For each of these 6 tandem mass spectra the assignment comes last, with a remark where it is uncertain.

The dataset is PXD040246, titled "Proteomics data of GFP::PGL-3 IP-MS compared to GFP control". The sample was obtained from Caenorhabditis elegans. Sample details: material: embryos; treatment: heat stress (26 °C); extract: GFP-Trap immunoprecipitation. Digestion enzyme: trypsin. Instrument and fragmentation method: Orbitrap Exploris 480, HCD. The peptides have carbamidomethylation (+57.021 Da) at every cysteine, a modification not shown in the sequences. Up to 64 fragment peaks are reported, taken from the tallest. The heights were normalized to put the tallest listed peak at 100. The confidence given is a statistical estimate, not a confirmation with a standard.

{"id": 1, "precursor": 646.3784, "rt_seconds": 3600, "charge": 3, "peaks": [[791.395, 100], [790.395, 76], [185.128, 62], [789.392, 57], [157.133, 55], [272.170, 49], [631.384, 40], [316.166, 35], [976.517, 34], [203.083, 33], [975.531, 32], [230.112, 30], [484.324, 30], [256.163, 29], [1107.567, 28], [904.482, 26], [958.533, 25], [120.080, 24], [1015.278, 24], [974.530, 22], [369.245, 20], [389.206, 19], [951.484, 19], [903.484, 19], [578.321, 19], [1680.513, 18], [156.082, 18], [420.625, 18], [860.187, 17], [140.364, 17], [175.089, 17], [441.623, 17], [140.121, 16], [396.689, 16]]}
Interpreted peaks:
272.170 y2+
631.384 y5+
484.324 y4+
256.163 b3+
958.533 y8+
120.080 immonium F
369.245 b4+
What it could be: {"AALLQQQLLAQQFLVPR": 0.80}

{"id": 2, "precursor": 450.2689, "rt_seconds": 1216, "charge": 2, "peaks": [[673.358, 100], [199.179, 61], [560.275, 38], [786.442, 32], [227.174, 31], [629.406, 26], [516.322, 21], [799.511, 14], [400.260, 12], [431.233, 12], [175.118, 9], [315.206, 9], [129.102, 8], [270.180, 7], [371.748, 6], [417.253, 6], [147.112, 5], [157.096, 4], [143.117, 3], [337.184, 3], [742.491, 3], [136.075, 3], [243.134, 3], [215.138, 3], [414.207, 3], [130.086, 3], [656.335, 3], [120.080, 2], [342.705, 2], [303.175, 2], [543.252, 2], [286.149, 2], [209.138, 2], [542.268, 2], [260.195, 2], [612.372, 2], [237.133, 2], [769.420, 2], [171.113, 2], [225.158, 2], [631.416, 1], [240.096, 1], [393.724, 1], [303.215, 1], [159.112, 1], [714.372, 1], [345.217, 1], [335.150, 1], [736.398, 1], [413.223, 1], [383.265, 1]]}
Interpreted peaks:
673.358 y5+
199.179 a2+
560.275 y4+
786.442 y6+
227.174 b2+
431.233 y3+
175.118 y1+
337.184 y5++
243.134 internal-IE
215.138 internal-IE-CO
414.207 y3-NH3+
656.335 y5-NH3+
303.175 y2+
543.252 y4-NH3+
286.149 y2-NH3+
542.268 y4-H2O+
769.420 y6-NH3+
393.724 y6++
413.223 y3-H2O+
What it could be: {"ILIEQQR": 0.98}

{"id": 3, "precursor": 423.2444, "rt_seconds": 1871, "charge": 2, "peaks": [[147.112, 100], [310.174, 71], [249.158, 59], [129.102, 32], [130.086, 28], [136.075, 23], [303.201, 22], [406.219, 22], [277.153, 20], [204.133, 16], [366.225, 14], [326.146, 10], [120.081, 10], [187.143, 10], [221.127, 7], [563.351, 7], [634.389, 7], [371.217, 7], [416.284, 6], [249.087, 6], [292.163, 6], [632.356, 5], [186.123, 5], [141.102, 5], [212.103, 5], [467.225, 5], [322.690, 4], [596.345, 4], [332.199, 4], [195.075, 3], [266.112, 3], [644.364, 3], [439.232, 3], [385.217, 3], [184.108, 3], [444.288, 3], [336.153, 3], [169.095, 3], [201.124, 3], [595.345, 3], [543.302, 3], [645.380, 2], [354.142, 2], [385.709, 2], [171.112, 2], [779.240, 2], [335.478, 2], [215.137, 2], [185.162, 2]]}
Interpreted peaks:
147.112 y1+
129.102 y1-H2O+
130.086 y1-NH3+
303.201 y3+
204.133 y2+
366.225 y7++
120.081 immonium F
563.351 y5+
634.389 y6+
416.284 y4+
186.123 y2-H2O+
212.103 b2+
195.075 b2-NH3+
266.112 b3-NH3+
184.108 a2+
What it could be: {"NPAFLVGK": 0.90}

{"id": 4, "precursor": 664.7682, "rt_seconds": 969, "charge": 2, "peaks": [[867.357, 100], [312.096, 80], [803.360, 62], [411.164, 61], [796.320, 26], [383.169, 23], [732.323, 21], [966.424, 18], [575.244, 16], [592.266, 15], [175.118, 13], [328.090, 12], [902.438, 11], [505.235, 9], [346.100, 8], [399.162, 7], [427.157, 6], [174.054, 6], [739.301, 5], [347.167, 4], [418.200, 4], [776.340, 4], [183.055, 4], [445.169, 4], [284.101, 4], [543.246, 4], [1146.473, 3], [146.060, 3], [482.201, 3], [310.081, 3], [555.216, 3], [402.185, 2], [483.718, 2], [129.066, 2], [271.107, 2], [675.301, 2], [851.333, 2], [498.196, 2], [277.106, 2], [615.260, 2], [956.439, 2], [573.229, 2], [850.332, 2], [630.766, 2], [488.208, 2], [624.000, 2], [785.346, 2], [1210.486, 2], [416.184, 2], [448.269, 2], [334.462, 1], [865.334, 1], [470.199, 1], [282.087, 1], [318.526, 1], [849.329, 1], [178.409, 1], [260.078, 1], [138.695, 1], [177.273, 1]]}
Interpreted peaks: none made
What it could be: unidentified

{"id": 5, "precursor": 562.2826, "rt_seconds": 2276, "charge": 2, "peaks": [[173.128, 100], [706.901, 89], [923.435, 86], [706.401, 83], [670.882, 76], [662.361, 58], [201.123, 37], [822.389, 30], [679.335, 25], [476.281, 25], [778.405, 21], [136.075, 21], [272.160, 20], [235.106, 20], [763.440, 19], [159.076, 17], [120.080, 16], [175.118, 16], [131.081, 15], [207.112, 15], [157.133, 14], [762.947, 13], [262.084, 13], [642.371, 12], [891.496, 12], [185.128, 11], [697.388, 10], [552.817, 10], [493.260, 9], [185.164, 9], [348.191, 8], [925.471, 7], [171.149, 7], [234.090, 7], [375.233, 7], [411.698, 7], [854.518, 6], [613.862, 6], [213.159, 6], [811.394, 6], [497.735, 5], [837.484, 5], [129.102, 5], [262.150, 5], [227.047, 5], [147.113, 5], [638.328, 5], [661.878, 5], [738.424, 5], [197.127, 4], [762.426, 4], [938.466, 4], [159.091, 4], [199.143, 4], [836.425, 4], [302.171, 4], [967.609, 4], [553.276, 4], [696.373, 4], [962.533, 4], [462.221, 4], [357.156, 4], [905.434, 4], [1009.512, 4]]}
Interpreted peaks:
173.128 a2+
923.435 y7+
662.361 y5+
201.123 b2+
822.389 y6+
476.281 y4+
175.118 y1+
375.233 y3+
411.698 y6++
262.150 y2+
159.091 immonium W
302.171 b3+
553.276 precursor-H2O++
462.221 y7++
905.434 y7-H2O+
What it could be: {"SITCWTLSR": 0.98}

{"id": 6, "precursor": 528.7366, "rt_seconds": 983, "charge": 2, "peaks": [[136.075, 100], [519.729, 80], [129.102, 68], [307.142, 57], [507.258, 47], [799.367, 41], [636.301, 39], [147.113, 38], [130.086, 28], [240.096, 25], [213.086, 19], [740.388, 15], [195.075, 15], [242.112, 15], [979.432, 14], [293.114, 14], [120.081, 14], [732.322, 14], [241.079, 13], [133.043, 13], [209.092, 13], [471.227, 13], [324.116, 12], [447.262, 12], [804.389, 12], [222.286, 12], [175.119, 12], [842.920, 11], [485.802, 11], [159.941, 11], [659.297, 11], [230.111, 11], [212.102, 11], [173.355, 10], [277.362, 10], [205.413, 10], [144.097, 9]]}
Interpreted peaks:
136.075 immonium Y
519.729 precursor-H2O++
129.102 y1-H2O+
307.142 y2+
507.258 y4+
799.367 y6+
636.301 y5+
147.113 y1+
130.086 y1-NH3+
240.096 b2-H2O+
293.114 internal-EY
732.322 b6-H2O+
241.079 b2-NH3+
133.043 immonium C(cam)
230.111 a2+
What it could be: {"QEYESLCK": 0.95}